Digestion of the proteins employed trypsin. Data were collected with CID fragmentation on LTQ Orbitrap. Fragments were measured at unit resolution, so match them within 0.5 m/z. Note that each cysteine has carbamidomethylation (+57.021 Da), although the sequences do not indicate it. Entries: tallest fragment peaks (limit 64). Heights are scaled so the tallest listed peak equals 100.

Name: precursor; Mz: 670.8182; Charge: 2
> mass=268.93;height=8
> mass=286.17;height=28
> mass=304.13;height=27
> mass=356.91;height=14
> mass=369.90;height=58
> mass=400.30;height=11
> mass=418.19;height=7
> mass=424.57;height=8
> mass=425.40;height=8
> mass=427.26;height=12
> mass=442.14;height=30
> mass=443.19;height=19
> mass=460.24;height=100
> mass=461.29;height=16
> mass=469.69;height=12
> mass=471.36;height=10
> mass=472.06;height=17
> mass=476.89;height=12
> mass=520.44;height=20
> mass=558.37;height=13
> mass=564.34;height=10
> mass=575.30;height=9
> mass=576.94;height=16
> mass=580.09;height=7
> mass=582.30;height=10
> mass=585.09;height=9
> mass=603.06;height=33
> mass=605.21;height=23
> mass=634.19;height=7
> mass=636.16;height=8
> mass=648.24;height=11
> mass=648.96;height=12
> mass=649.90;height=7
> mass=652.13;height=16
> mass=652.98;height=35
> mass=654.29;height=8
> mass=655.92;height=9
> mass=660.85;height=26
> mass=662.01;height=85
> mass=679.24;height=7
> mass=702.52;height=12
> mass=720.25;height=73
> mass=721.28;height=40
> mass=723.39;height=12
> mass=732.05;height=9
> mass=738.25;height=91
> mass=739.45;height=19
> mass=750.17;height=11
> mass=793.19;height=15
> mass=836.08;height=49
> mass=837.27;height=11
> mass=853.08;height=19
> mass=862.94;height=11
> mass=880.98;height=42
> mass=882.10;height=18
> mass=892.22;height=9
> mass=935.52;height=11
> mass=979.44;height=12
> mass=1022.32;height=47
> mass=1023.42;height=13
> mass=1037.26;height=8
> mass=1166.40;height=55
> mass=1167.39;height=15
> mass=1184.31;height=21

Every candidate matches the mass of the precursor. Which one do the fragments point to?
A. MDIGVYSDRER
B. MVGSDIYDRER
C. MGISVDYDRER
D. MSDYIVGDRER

C, namely MGISVDYDRER.

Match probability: 99%
Peaks accounted for: 304.13 -> y2, 369.90 -> y5^2+, 418.19 -> y6-H2O^2+, 427.26 -> y6^2+, 460.24 -> y3, 461.29 -> y3 isotope, 476.89 -> y7^2+, 520.44 -> y8^2+, 575.30 -> y4, 576.94 -> y9^2+, 585.09 -> b6-H2O, 603.06 -> b6, 605.21 -> y10^2+, 662.01 -> precursor-H2O^2+, 738.25 -> y5, 739.45 -> y5 isotope, 853.08 -> y6, 1037.26 -> b9, 1166.40 -> b10, 1167.39 -> b10 isotope